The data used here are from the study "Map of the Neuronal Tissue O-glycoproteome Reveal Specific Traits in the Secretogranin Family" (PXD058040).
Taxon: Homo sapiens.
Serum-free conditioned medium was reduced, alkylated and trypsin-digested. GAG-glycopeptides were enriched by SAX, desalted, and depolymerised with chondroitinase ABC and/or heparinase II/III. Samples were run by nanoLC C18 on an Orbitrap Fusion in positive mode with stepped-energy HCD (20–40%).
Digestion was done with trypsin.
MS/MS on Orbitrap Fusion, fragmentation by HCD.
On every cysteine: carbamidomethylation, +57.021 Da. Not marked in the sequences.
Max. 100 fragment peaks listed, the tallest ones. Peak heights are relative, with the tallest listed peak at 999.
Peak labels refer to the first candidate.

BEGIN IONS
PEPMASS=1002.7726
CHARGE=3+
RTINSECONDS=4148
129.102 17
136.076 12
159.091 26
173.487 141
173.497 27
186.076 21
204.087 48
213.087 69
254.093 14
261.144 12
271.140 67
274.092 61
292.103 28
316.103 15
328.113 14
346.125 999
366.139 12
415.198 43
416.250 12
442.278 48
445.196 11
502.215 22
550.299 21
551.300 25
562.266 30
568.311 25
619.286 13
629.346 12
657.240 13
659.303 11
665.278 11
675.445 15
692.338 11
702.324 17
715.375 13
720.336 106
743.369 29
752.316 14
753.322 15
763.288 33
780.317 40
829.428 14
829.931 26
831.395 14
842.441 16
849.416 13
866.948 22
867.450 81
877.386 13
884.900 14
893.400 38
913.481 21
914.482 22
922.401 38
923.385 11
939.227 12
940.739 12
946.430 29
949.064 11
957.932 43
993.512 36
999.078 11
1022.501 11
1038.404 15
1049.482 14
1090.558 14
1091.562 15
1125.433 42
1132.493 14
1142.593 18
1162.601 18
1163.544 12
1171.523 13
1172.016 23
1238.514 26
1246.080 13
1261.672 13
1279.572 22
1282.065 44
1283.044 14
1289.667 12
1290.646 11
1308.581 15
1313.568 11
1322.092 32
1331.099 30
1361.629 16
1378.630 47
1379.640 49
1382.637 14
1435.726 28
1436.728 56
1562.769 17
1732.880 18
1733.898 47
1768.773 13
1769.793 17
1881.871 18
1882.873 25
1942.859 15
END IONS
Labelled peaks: [(346.125, "y3"), (445.196, "y4"), (502.215, "y5"), (665.278, "y6"), (752.316, "y7"), (1038.404, "y10"), (1125.433, "y11"), (1238.514, "y12"), (415.198, "b3"), (562.266, "b4"), (619.286, "b5"), (720.336, "b6"), (946.430, "b8"), (1132.493, "b10"), (1279.572, "b11"), (1378.630, "b12"), (1881.871, "b17"), (328.113, "y3-H2O"), (702.324, "b6-H2O"), (692.338, "a6"), (213.087, "internal-PD"), (659.303, "internal-PEGEFV"), (136.076, "immonium Y"), (159.091, "immonium W"), (1379.640, "b12 M+1"), (1882.873, "b17 M+1")]
Matches: {"DIWFGTPEGEFVSM(+15.99)GVISDGNSYGVPDD": 0.99}
Chemical formula: C133H188N30O48S
Theoretical neutral mass: 3005.2913 Da
Matched intensity: 48%
Backbone bonds with an ion: 16 of 27
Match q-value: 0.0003
Species: Homo sapiens
Specificity: one end was not made by the enzyme
Stretches of unproven order: D1-W3, P7-E8, G9-E10, S13-V16, D19-N21, P26-D28